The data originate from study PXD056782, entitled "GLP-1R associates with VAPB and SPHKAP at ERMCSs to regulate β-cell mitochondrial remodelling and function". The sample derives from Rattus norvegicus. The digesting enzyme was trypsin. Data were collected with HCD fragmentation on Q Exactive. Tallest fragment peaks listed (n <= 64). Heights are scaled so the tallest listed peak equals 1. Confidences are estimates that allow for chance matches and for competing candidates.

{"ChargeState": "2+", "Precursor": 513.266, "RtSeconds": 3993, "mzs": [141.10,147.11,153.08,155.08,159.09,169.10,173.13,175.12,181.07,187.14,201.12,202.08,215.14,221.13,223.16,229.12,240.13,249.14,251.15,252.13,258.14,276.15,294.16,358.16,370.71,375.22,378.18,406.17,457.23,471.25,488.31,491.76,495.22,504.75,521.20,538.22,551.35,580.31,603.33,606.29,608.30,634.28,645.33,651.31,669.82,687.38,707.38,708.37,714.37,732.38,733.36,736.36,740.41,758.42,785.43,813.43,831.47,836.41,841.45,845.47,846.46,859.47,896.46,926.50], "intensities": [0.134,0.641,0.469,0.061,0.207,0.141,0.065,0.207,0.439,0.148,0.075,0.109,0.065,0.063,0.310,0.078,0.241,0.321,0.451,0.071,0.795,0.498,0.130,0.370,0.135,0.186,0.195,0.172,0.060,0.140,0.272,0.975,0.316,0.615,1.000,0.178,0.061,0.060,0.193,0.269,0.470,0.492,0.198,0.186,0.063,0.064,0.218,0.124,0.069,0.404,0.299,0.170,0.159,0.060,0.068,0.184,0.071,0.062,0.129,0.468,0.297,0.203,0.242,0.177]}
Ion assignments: 147.11 = y(1) +K, 276.15 = y(2) +E, 375.22 = y(3) +V, 488.31 = y(4) +L, 603.33 = y(5) +D, 732.38 = y(6) +E, 845.47 = y(7) +L, 181.07 = b(1) +(+43.01)-H, 294.16 = b(2) +L, 538.22 = b(4) +ED, 651.31 = b(5) +L, 258.14 = y(2)-H2O, 714.37 = y(6)-H2O, 153.08 = a(1), 504.75 = p-NH3²⁺, 358.16 = int(LED), 457.23 = int(EDLV), 471.25 = int(LEDL)
Candidate: (+43.01)-HLEDLVEK, probability 0.90
Modified residues: carbamylation on the N-terminus
Chemical formula: C44H72N12O16
Theoretical neutral mass: 1024.5189 Da
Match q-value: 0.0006
Species: Rattus norvegicus
Neutral mass: 1024.517 Da
Order not shown by the fragments: none